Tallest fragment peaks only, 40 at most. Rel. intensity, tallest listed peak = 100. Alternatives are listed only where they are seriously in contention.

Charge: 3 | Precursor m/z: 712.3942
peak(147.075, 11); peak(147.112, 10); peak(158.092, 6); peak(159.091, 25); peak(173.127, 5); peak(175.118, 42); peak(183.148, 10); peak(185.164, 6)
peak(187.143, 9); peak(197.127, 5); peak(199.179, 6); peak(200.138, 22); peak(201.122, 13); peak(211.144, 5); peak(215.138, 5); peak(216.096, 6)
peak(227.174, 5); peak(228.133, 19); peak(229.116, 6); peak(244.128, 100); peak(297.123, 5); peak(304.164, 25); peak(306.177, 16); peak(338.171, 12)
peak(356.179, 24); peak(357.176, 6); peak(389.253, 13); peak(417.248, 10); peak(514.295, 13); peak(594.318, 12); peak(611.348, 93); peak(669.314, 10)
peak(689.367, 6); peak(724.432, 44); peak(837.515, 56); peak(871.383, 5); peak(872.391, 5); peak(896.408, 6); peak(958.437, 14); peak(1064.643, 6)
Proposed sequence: QSSVEGVVDGLNIILPPLER
Confidence: 99%
Calculated mass: 2134.1634 Da; Mass error: -1.2 ppm; Explained intensity: 63%; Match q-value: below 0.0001; Organism: Phaeodactylum tricornutum
Peak labels:
y1-NH3	158.09
y1	175.12
int(LP-CO)	183.15
int(II-CO)	199.18
int(LN-CO)	200.14
int(VE-CO)	201.12
int(LP)	211.14
b2	216.10
int(II)	227.17
int(LN)	228.13
int(VE)	229.12
y2	304.16
y5(2+)	306.18
y3	417.25
y4	514.30
y5-NH3	594.32
y5	611.35
b7-H2O	669.31
y6	724.43
y7	837.52
b10	958.44
y9	1064.64

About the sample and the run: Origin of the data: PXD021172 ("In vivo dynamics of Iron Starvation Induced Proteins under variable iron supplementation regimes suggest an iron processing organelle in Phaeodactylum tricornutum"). The sample material stems from Phaeodactylum tricornutum. Cleaved with trypsin. Mass spectrometer: Q Exactive Plus.